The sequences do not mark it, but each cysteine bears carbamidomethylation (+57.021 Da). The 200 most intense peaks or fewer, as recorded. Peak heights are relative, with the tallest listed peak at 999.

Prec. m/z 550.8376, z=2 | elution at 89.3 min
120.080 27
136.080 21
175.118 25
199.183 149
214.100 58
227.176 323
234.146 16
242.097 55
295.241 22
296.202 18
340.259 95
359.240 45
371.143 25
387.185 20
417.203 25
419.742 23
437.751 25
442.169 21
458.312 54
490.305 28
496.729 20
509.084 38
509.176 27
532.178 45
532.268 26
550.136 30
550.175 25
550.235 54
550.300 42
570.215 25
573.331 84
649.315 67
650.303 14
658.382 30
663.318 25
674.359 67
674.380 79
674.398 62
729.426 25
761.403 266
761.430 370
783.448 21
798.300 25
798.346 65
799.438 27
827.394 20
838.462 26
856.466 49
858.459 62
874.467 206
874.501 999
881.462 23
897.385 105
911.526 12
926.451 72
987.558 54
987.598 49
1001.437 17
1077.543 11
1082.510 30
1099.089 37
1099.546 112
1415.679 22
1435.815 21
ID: ILLSTDVLAR
Probability correct: 99%
Other possibilities: n/a
Modified residues: none | Formula: C49H89N13O15 | Monoisotopic mass: 1099.6601 Da | Error: +0.5 ppm | Explained intensity: 48% | Taxon: Fasciola hepatica | Precursor neutral mass: 1099.661 Da
Assignments: y1 +R at 175.118, y3 +LA at 359.240, y4 +V at 458.312, y5 +D at 573.331, y6 +T at 674.380, y7 +S at 761.403, y8 +L at 874.501, y8 2+ at 437.751, y9 +L at 987.598, b2 +IL at 227.176, b3 +L at 340.259, a2 at 199.183

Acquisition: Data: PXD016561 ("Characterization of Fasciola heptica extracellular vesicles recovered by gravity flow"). Species: Fasciola hepatica. Experimental condition: material: extracellular vesicles from excretory-secretory products; time: adult stage, 5 h culture; extract: gravity flow dialysis isolation. The digesting enzyme was trypsin.